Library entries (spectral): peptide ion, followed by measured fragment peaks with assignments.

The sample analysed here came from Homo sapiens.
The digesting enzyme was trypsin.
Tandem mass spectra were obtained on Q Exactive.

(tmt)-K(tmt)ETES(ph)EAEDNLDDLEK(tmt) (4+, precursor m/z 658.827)
176.159 : 6
183.112 : 6
185.056 : 7
200.139 : 4
201.087 : 4 EA internal
201.123 : 16 LD-CO internal
227.066 : 5
229.118 : 5 LD internal
230.077 : 6 DN internal
230.170 : 39 tag ion
280.129 : 5
280.219 : 4
298.139 : 8
358.231 : 5
358.738 : 12 b2++
372.881 : 5
376.275 : 89 y1+
409.262 : 8 b3++
459.786 : 7
473.783 : 22 b4++
482.297 : 4
487.306 : 15 y2-H2O+
489.358 : 16
505.317 : 100 y2+
508.294 : 31 b5-H3PO4++
517.298 : 5
558.817 : 28
563.810 : 4
572.316 : 8
572.815 : 82 b6-H3PO4++
581.820 : 5
585.330 : 6
587.426 : 6 b1+
594.336 : 14
599.330 : 7
608.333 : 46 b7-H3PO4++
617.342 : 7
618.401 : 37 y3+
621.802 : 5 b6++
643.327 : 5
672.854 : 32 b8-H3PO4++
676.267 : 5
681.367 : 6
681.860 : 5
715.457 : 15
721.363 : 11
721.842 : 7 b8++
730.368 : 53 b9-H3PO4++
733.428 : 23 y4+
739.374 : 7
764.877 : 7
773.391 : 4
778.382 : 7
778.877 : 15
779.358 : 11 b9++
787.388 : 43 b10-H3PO4++
796.392 : 5
830.443 : 5 y5-H2O+
836.375 : 5 b10++
846.372 : 5
848.453 : 26 y5+
975.413 : 7
1073.392 : 6
1302.600 : 4
Assignment confidence: 0.99